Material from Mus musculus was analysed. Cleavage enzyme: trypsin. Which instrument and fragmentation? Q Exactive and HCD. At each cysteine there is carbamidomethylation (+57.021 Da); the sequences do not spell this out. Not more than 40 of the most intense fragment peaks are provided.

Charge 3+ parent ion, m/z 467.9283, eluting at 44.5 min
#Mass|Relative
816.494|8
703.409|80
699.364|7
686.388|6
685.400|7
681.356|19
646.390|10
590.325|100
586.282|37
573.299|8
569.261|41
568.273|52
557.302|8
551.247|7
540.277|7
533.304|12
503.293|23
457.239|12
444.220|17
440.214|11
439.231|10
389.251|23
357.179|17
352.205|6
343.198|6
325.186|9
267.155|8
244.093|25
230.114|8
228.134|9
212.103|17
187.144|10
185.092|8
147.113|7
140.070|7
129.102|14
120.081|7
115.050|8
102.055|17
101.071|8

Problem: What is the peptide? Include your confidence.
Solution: QTINEILSNK[GG]K [0.99]

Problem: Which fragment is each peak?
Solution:
mz,ion
101.071,a1
102.055,immonium E
129.102,y1-H2O
147.113,y1
212.103,b2-H2O
228.134,IN internal
230.114,b2
244.093,NE internal
325.186,b3-H2O
343.198,b3
352.205,y5^2
357.179,INE internal
389.251,y2
439.231,b4-H2O
440.214,b4-NH3
444.220,SNK[GG] internal
457.239,b4
503.293,y3
557.302,LSNK[GG] internal
568.273,b5-H2O
569.261,b5-NH3
573.299,y4-NH3
586.282,b5
590.325,y4
681.356,b6-H2O
685.400,y5-H2O
686.388,y5-NH3
699.364,b6
703.409,y5
816.494,y6

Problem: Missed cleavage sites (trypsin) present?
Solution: Missed cleavages: none.

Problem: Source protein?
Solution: Protein-arginine deiminase type-4 (Padi4, Q9Z183), residues 523 to 533.

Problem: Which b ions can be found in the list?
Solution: b2, b3, b4, b5 and b6.

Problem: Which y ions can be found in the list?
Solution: y1, y2, y3, y4, y5 and y6.